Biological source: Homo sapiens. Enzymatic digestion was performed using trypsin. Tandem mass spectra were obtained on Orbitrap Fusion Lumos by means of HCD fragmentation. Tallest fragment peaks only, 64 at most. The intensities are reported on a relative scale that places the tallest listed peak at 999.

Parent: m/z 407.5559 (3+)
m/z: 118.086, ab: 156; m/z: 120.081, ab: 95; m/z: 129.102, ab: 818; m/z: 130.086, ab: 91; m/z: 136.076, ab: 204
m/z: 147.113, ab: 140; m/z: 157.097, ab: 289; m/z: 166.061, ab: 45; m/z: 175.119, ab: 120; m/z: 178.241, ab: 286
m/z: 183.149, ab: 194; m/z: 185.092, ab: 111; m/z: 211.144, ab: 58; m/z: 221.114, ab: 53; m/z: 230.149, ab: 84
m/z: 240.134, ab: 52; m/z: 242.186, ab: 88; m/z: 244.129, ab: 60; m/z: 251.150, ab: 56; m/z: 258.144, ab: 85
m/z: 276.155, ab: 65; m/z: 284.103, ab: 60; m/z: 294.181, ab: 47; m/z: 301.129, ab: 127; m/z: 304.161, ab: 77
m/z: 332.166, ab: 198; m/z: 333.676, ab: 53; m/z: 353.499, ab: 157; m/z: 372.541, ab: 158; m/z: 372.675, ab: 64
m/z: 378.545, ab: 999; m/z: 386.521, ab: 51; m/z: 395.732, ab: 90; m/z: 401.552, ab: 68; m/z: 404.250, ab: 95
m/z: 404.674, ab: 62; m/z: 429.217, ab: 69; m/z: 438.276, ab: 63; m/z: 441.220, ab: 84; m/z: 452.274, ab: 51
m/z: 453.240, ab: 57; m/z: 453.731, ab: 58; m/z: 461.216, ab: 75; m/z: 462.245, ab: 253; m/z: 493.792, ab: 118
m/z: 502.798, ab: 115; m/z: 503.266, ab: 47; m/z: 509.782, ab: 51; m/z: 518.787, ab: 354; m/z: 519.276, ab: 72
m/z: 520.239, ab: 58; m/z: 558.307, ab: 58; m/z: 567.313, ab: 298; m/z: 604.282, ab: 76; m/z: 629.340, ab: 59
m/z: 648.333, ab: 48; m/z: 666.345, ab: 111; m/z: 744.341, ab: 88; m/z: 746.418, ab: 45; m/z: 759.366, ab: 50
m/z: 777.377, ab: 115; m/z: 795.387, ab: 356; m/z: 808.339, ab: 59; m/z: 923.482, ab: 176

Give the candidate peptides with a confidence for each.
- SPLKEFDKEK (confidence 0.99)

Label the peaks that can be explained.
immonium F 120.081 | y1-H2O 129.102 | y1-NH3 130.086 | y1 147.113 | a2 157.097 | b2 185.092 | y2-H2O 258.144 | y2 276.155 | y5++ 333.676 | y9+++ 378.545 | prec-H2O+++ 401.552 | y3 404.250 | y7-H2O++ 453.240 | y7-NH3++ 453.731 | y7++ 462.245 | y8-H2O++ 509.782 | y8++ 518.787 | y4 519.276 | int(KEFD) 520.239 | y9-H2O++ 558.307 | y9++ 567.313 | y5-H2O 648.333 | y5 666.345 | y6-H2O 777.377 | y6 795.387 | y7 923.482